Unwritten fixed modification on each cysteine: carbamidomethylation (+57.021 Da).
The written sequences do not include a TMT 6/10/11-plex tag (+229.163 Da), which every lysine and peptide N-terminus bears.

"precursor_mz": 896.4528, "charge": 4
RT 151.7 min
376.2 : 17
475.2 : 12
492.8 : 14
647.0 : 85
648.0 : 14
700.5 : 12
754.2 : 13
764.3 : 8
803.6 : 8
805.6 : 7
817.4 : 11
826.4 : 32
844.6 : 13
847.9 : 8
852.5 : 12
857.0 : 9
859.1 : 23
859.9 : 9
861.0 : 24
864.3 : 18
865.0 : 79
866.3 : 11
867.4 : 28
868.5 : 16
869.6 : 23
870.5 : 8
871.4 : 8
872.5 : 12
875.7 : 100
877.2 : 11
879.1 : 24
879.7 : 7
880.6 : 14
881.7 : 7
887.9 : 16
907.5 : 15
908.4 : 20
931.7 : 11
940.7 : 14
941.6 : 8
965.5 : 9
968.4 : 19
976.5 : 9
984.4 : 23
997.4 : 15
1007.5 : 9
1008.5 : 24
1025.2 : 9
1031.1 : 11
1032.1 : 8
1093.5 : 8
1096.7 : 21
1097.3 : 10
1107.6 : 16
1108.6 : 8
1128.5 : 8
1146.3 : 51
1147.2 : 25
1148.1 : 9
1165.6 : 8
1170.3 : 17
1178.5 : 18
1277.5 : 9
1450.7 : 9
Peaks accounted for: 376.2 [y1], 475.2 [y2], 764.3 [y5], 1008.5 [y7], 1107.6 [y8], 861.0 [y13^2+], 976.5 [y15^2+], 1146.3 [y18^2+], 1277.5 [y20^2+], 805.6 [b2], 647.0 [b6^2+], 867.4 [b10^2+], 1096.7 [b14^2+], 1170.3 [b15^2+], 826.4 [b16^3+], 940.7 [b19^3+], 1108.6 [y8 isotope]
Leading candidate: W(+31.99)KQPFDPENTEEAEFHVDESTTVK (0.85)
Mods: dioxidation on W1
Molecular formula: C151[13C]12H243N34[15N]3O53
Theoretical neutral mass: 3581.7771 Da
Error: +1.4 ppm
Bond coverage: 13 of 23
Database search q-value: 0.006
From protein: Alpha-1-antitrypsin 1-4 (Serpina1d, Q00897)
Residues: 212-235
Order not shown by the fragments: W1-K2, Q3-P4, F5-D6, P7-N9, E12-E14, D18-E19, S20-T22

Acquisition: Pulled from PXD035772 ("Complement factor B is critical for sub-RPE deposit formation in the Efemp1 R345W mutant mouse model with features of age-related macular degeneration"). Taxonomy: Mus musculus. The peptides result from digestion with trypsin. Instrument used: Orbitrap Fusion Lumos. Fragmentation used: CID. The fragment scans are low resolution (about ±0.5 m/z).